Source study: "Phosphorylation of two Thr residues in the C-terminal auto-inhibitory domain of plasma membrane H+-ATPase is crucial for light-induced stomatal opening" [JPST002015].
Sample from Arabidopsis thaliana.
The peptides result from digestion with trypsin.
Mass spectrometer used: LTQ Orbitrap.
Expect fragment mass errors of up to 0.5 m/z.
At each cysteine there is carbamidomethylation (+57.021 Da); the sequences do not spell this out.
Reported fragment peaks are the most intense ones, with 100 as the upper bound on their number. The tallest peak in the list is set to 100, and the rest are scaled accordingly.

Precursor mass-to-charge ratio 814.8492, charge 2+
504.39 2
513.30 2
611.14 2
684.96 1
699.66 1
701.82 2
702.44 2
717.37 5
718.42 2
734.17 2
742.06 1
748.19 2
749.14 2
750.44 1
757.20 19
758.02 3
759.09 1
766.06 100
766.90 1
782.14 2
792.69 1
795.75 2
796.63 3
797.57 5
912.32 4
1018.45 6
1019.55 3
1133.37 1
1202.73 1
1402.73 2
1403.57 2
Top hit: KSLS(ph)DGEDNVNNTR (50%); else KS(ph)LSDGEDNVNNTR (45%)
Identified fragments, assuming the first:
mz,ion
513.30,b5-H3PO4
717.37,y6
718.42,y6 isotope
766.06,parent-H3PO4++
912.32,b8
1018.45,y9
1019.55,y9 isotope
1402.73,y13-H3PO4
1403.57,y13-H3PO4 isotope